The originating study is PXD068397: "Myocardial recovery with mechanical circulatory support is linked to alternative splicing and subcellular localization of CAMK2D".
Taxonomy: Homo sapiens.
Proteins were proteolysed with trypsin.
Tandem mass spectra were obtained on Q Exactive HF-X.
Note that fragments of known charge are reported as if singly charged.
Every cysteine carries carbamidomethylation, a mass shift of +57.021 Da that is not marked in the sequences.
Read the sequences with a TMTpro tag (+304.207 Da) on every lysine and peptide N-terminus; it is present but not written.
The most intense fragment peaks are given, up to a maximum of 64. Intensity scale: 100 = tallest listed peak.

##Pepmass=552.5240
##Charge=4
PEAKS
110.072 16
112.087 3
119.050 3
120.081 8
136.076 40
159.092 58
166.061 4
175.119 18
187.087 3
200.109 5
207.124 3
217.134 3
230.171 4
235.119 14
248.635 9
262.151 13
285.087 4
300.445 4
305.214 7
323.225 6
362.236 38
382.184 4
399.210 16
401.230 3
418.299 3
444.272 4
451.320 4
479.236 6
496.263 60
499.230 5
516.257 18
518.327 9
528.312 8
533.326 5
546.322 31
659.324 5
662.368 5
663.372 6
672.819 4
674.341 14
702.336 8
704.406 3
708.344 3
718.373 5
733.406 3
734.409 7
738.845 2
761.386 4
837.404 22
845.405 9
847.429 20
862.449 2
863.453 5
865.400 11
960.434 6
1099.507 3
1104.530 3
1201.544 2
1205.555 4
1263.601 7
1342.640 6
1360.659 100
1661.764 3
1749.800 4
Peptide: GPSWDPFRDWYPHSR - 99%
Molecular formula: C97[13C]7H140N26[15N]2O26
Mass error: -0.0 ppm
Bond coverage: 11 of 14
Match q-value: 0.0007
From protein: Heat shock protein beta-1 (HSPB1, P04792)
Residues: 13-27
Measured neutral mass: 2206.067 Da
Matched peaks: y1 175.119, y2 262.151, y3 399.210, y3++ 200.109, y4 496.263, y4++ 248.635, y5 659.324, y6 845.405, y7 960.434, y9 1263.601, y10 1360.659, y12 1661.764, b1 362.236, b3 546.322, b5 847.429, y3-NH3 382.184, y4-NH3 479.236, y8-NH3 1099.507, y10-H2O 1342.640, b3-H2O 528.312, a3 518.327, internal PH-CO 207.124, internal PH 235.119, internal PFR 401.230, internal DPFR 516.257, internal PFRDW 702.336, internal PFRDWY 865.400, Imm-H 110.072, Imm-R-NH3 112.087, Imm-F 120.081, Imm-Y 136.076, Imm-W 159.092, intact tag 305.214